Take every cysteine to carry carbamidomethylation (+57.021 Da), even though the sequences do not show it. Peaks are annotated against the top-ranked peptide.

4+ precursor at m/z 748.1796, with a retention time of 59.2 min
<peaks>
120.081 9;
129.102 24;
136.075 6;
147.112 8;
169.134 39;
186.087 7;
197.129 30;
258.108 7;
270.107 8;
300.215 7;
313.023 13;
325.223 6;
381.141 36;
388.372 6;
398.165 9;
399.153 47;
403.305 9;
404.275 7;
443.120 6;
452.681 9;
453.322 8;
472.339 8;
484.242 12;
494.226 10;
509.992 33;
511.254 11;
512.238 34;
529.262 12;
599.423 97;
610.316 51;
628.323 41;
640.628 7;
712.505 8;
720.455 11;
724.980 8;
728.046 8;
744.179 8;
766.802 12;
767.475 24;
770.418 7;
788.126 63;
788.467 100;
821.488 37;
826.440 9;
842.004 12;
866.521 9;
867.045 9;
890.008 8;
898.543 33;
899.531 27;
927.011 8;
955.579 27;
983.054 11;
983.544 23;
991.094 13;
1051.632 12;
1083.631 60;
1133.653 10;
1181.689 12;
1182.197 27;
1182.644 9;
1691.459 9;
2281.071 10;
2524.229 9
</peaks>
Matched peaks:
ion	m/z
y1	147.112
y3	403.305
y5	599.423
y5++	300.215
y6	712.505
y12++	720.455
y14++	842.004
y15++	898.543
y19++	1083.631
y21++	1181.689
y21+++	788.126
b2	186.087
b5	529.262
b6	628.323
y1-H2O	129.102
y19-CH4SO++	1051.632
b3-NH3	270.107
b4-H2O	398.165
b4-NH3	399.153
b5-H2O	511.254
b5-NH3	512.238
b6-H2O	610.316
internal-VP-CO	169.134
internal-VP	197.129
internal-GEA	258.108
internal-PVK	325.223
y21+++ isotope	788.467
y21++ isotope	1182.197
Top candidate: QGTEIVPVGEALLENPKM[Oxidation]ELLIPVKKK, high, 90%
Chemical formula: C135H233N33O40S
Calculated mass: 2988.6933 Da
Precursor error: -1.3 ppm
Bonds covered: 11 of 26
From protein: Serine/threonine-protein kinase PDIK1L (PDIK1L, Q8N165)
Residues: 272-298
Taxon: Homo sapiens
Neutral mass: 2988.689 Da
Order not fixed by the main ion series: Q1-G2, T3-I5, P7-V8, G9-L12, E14-N15, P16-L21, P23-V24

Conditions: The sample analysed here came from Homo sapiens. Peptides were produced with trypsin as the protease. Fragmentation = HCD.